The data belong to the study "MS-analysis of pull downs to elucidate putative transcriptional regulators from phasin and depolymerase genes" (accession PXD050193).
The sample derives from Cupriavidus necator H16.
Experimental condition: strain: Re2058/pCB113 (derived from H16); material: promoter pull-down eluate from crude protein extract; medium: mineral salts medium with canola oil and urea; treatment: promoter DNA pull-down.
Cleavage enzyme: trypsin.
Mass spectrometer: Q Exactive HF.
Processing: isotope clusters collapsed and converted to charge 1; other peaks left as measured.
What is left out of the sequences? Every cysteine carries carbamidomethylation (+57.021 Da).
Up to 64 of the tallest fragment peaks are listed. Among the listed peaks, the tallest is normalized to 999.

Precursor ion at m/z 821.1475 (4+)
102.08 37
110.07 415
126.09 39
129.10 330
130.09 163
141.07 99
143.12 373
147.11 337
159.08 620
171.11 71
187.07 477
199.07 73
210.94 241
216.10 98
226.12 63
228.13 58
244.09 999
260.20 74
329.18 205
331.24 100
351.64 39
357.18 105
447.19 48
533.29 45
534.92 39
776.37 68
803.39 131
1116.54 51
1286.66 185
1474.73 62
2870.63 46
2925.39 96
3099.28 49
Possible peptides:
1. DAGINTDQVHYLNAHGTSTPLGDKNESDAIK - 0.90
PTMs: none | Formula: C138H217N41O52 | Monoisotopic mass: 3280.5596 Da | Matched intensity: 84% | Cleavages seen: 10 of 30 | Taxon: Cupriavidus necator
Explained peaks: 147.11 = y1; 260.20 = y2; 331.24 = y3; 533.29 = y5; 776.37 = y7; 1286.66 = y12; 1474.73 = y14; 2925.39 = y27; 187.07 = b2; 244.09 = b3; 357.18 = b4; 129.10 = y1-18; 130.09 = y1-17; 159.08 = a2; 216.10 = a3; 329.18 = a4; 143.12 = int GI-28; 171.11 = int GI; 228.13 = int IN; 110.07 = immonium H